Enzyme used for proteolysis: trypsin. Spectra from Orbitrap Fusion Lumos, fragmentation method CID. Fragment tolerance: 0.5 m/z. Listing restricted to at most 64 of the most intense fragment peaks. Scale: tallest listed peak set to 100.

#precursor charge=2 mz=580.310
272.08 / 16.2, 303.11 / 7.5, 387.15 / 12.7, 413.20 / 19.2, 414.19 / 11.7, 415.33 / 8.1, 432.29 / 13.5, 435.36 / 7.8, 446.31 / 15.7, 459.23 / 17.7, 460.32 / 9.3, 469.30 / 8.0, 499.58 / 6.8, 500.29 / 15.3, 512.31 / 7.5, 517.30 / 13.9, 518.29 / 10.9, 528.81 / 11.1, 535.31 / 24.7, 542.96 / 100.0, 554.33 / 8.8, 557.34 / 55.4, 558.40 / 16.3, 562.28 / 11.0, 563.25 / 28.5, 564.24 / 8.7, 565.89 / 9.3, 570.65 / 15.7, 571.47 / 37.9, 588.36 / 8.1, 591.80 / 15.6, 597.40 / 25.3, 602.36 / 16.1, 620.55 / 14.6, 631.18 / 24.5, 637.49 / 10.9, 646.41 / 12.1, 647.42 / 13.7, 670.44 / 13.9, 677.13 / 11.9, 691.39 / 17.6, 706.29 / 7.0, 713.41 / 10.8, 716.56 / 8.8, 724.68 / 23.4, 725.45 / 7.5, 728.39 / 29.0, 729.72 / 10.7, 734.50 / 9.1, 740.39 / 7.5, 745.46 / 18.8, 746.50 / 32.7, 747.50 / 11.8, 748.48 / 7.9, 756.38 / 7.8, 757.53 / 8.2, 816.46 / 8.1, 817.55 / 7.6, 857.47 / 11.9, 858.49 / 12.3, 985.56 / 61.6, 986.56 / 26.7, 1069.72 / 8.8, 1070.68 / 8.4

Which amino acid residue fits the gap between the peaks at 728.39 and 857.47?
Taking the difference yields 129.08, in agreement with glutamate (E), residue mass 129.04.

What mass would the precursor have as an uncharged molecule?
Neutral mass: 1158.605 Da; formula: (m/z − 1.00728) × 2.

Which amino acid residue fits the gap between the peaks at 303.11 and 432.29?
Gap 129.18: glutamate (E), residue mass 129.04.

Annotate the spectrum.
{"y4": 303.11, "y5": 432.29, "y6": 563.25, "y7": 691.39, "b4": 469.30, "b5": 597.40, "b6": 728.39, "b7": 857.47, "b9": 985.56, "precursor-H2O^2": 571.47, "y6 M+1": 564.24, "b9 M+1": 986.56}

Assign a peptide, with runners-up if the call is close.
LIEIQMEGAVG
Conf.: strong
Competing matches: nothing close